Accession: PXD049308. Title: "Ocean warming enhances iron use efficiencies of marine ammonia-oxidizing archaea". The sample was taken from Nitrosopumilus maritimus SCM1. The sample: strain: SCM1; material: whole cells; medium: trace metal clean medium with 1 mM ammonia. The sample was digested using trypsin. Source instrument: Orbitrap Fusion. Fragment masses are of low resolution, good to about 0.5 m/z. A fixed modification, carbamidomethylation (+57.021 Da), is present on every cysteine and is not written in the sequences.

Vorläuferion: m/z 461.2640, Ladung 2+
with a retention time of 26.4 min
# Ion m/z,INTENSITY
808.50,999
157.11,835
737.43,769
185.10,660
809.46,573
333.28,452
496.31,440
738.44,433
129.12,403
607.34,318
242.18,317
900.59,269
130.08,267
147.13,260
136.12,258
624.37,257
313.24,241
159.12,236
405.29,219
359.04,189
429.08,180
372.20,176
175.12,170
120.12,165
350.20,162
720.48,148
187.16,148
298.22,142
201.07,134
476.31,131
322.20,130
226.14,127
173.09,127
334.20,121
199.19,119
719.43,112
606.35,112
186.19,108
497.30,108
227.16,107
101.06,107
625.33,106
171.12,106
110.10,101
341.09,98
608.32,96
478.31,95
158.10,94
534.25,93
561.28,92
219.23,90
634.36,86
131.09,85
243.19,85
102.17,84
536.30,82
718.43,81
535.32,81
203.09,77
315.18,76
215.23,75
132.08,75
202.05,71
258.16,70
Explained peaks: y1 +K = 147.13 | y2 +W = 333.28 | y3 +Y = 496.31 | y4 +Q = 624.37 | y5 +L = 737.43 | y6 +A = 808.50 | b2 +IA = 185.10 | b3 +L = 298.22 | y1-H2O = 129.12 | y2-H2O = 315.18 | y3-H2O = 478.31 | y4-NH3 = 607.34 | a2 = 157.11 | imm Y = 136.12 | imm W = 159.12 | y3 isotope = 497.30 | y4-NH3 isotope = 608.32 | y4 isotope = 625.33 | y5 isotope = 738.44 | y6 isotope = 809.46
Candidate: IALQYWK - high
Precursor error: +1.6 ppm; Matched intensity: 57%; Stretches of unproven order: none